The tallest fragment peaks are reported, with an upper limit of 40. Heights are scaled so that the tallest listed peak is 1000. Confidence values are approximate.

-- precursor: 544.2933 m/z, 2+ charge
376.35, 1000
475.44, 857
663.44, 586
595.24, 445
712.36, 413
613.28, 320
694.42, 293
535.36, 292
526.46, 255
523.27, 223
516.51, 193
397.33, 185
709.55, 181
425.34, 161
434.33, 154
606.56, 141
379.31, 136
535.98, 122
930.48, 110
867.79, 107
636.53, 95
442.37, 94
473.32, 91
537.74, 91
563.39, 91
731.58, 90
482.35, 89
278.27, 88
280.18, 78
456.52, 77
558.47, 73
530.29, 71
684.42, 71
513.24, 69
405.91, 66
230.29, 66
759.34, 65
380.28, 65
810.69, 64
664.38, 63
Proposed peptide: GYGFGMVK[TMT6plex] - 99%
Formula: C48[13C]4H79N10[15N]O12S
Calculated mass: 1086.5735 Da
Precursor error: -1.3 ppm
Bonds covered: 6 of 7
Protein's organism: Mus musculus
Measured neutral mass: 1086.572 Da
Residues whose order the peaks leave open: G1-Y2
Fragment ions: y1 +K[TMT6plex] (376.35), y2 +V (475.44), y3 +M (606.56), y4 +G (663.44), y5 +F (810.69), y5(2+) (405.91), y6(2+) +G (434.33), b3 +GYG (278.27), b4 +F (425.34), b5 +G (482.35), b6 +M (613.28), b7 +V (712.36), b6-H2O (595.24), b7-H2O (694.42), a7 (684.42), p-H2O(2+) (535.36), y4 M+1 (664.38)

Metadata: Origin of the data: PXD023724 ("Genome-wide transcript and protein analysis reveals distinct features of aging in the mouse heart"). The sample was taken from Mus musculus. Experimental condition: strain: Diversity Outbred; material: heart; mixed in run: 10 mice of ages 6, 12 and 18 months, both sexes. Protein cleavage by trypsin. Spectra were recorded on Orbitrap Fusion using CID fragmentation. Fragment tolerance: 0.5 m/z.